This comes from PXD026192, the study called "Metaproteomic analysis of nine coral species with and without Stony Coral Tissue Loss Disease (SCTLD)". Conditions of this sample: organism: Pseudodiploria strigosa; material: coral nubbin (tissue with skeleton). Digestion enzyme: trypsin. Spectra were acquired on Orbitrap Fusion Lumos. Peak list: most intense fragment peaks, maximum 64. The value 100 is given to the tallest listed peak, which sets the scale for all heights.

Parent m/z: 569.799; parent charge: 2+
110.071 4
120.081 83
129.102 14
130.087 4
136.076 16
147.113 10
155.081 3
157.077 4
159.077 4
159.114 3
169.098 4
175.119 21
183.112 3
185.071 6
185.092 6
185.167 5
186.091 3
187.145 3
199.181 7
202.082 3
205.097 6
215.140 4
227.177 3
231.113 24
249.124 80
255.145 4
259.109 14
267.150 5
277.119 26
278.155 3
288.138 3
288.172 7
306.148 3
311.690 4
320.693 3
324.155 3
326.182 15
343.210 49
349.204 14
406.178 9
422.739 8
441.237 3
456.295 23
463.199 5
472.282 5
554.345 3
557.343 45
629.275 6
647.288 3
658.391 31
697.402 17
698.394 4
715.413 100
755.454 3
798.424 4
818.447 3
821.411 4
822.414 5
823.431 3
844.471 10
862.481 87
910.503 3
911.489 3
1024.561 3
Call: EFFGTTLPAR [almost certain, 99%]
Explained intensity: 77% | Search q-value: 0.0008 | Observed mass: 1137.583 Da | Residues whose order the peaks leave open: E1-F2, P8-A9
Peak annotations: 715.413: y7 | 862.481: y8 | 120.081: immonium F | 249.124: a2 | 343.210: y3 | 557.343: y5 | 658.391: y6 | 277.119: b2 | 456.295: y4 | 175.119: y1 | 697.402: y7-H2O | 326.182: y3-NH3 | 259.109: b2-H2O | 349.204: y7-H2O^2+ | 844.471: y8-H2O | 406.178: b3-H2O | 422.739: y8-H2O^2+ | 205.097: internal FG | 463.199: b4-H2O | 215.140: internal TL | 159.077: internal GT | 169.098: internal PA | 288.138: internal FGT-H2O | 320.693: y6-H2O^2+ | 187.145: internal TL-CO | 306.148: internal FGT